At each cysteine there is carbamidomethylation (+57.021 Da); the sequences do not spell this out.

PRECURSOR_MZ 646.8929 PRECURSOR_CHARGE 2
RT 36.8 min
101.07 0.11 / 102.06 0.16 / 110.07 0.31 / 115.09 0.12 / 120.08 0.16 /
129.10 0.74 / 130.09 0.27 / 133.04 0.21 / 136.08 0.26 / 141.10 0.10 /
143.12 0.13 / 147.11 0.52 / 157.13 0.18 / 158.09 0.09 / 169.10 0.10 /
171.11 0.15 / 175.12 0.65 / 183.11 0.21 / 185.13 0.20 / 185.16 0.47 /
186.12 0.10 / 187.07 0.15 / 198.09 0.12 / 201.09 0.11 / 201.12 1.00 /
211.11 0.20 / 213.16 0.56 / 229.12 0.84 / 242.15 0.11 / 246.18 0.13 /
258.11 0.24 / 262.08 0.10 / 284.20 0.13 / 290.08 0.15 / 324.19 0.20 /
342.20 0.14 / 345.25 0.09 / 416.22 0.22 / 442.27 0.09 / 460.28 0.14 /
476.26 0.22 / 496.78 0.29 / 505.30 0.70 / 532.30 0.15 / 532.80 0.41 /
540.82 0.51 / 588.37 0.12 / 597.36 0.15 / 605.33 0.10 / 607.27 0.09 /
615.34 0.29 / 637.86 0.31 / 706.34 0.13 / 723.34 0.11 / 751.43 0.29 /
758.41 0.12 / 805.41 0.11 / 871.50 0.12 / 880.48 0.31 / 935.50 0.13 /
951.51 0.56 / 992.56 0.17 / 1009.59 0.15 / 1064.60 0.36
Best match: VLAPAGLVRPGSR
Probability correct: 90%
Modified residues: none
Precursor mass error: -0.9 ppm
Share of listed intensity explained: 28%
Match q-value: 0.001
Neutral mass: 1291.771 Da
Residues whose order the peaks leave open: P4-R9, P10-S12
Labelled peaks:
101.07 0.11 <?> / 102.06 0.16 <?> / 110.07 0.31 <?> / 115.09 0.12 <?> / 120.08 0.16 <?> /
129.10 0.74 <?> / 130.09 0.27 <?> / 133.04 0.21 <?> / 136.08 0.26 <?> / 141.10 0.10 <?> /
143.12 0.13 <?> / 147.11 0.52 <?> / 157.13 0.18 <?> / 158.09 0.09 <y(1)-17> / 169.10 0.10 <?> /
171.11 0.15 <?> / 175.12 0.65 <y(1)> / 183.11 0.21 <?> / 185.13 0.20 <?> / 185.16 0.47 <a(2)> /
186.12 0.10 <?> / 187.07 0.15 <?> / 198.09 0.12 <?> / 201.09 0.11 <?> / 201.12 1.00 <?> /
211.11 0.20 <?> / 213.16 0.56 <b(2)> / 229.12 0.84 <?> / 242.15 0.11 <internal AGL> / 246.18 0.13 <?> /
258.11 0.24 <?> / 262.08 0.10 <?> / 284.20 0.13 <b(3)> / 290.08 0.15 <?> / 324.19 0.20 <?> /
342.20 0.14 <?> / 345.25 0.09 <?> / 416.22 0.22 <y(4)> / 442.27 0.09 <?> / 460.28 0.14 <?> /
476.26 0.22 <?> / 496.78 0.29 <y(10)-17^2> / 505.30 0.70 <y(10)^2> / 532.30 0.15 <y(11)-17^2> / 532.80 0.41 <?> /
540.82 0.51 <y(11)^2> / 588.37 0.12 <?> / 597.36 0.15 <y(12)^2> / 605.33 0.10 <?> / 607.27 0.09 <?> /
615.34 0.29 <?> / 637.86 0.31 <?> / 706.34 0.13 <?> / 723.34 0.11 <?> / 751.43 0.29 <?> /
758.41 0.12 <?> / 805.41 0.11 <?> / 871.50 0.12 <?> / 880.48 0.31 <?> / 935.50 0.13 <?> /
951.51 0.56 <?> / 992.56 0.17 <y(10)-17> / 1009.59 0.15 <y(10)> / 1064.60 0.36 <?>
Looks chimeric with: EVIAEYKDVVK, 2+, precursor 646.86. Ions: y(1) 147.11, b(2) 229.12, y(2) 246.18, b(3) 342.20, y(3) 345.25, y(4) 460.28, y(5) 588.37, y(6) 751.43, y(7) 880.48, y(8) 951.51, y(9) 1064.60

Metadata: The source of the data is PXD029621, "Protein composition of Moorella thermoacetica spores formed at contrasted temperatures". The sample material stems from Moorella thermoacetica ATCC 39073. Conditions of this sample: strain: ATCC 39073; material: spores; treatment: sporulation at 55 °C; medium: meat liver agar; extract: total spore protein extract. For digestion, trypsin was used. Peptides were fragmented with HCD and the spectra were recorded on Exactive Plus.